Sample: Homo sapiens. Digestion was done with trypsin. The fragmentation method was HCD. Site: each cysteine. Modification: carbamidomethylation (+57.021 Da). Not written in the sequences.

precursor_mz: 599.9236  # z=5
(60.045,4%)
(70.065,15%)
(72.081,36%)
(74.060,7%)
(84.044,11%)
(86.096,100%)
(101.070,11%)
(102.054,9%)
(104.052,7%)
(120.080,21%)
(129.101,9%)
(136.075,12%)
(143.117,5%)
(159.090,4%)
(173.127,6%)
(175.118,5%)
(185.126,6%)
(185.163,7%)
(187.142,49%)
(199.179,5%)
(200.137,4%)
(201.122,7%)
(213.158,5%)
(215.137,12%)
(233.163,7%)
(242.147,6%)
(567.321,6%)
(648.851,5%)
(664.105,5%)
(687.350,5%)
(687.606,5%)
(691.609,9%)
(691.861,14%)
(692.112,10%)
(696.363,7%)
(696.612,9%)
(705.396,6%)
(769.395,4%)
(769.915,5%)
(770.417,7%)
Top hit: TIESANQQTDKLKELYGQVLYRLER
Est. probability: 90%
Modifications: none
Calculated mass: 2994.5774 Da
Precursor error: +1.4 ppm
Protein: Signal recognition particle subunit SRP72 (SRP72, O76094)
Species: Homo sapiens
Order taken from the database: T1-I2, E3-K13, G17-E24
Fragment assignments: 86.096 L/I immonium, 187.142 a2+, 72.081 V immonium, 215.137 b2+, 136.075 Y immonium, 101.070 Q immonium, 84.044 E-H2O immonium, 102.054 E immonium, 185.163 internal-VL-CO, 770.417 y12++ 13C, 74.060 a1+, 705.396 y11++, 567.321 y9++, 769.915 y12++, 213.158 internal-VL, 648.851 y10++, 175.118 y1+, 60.045 S immonium